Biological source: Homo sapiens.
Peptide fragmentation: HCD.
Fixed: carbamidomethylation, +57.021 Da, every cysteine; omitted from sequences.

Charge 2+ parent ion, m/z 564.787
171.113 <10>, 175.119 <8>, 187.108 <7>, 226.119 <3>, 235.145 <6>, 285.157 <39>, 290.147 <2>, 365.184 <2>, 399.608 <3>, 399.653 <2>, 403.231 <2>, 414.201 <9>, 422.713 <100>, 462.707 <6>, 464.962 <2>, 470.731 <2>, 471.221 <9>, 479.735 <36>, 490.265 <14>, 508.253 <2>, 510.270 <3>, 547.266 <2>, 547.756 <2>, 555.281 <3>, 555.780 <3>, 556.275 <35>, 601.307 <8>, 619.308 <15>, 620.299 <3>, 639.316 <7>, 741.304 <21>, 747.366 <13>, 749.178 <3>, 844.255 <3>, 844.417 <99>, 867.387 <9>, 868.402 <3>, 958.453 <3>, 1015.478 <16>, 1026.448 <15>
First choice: LGNPQESLDR - 0.99
Mods: none
Chemical formula: C46H77N15O18
Calculated monoisotopic mass: 1127.5571 Da
Order taken from the database: none
Peaks accounted for: y7++ 422.713 | y7 844.417 | b3 285.157 | y8++ 479.735 | p-NH3++ 556.275 | y9 1015.478 | y5 619.308 | y4 490.265 | y6 747.366 | b2 171.113 | y7-NH3++ 414.201 | y8-NH3++ 471.221 | y1 175.119 | b6 639.316 | p-H2O++ 555.780 | y8 958.453 | int(PQ) 226.119 | int(PQESL) 555.281 | b5 510.270 | y2 290.147 | b4-NH3 365.184 | y3 403.231 | y8-H2O++ 470.731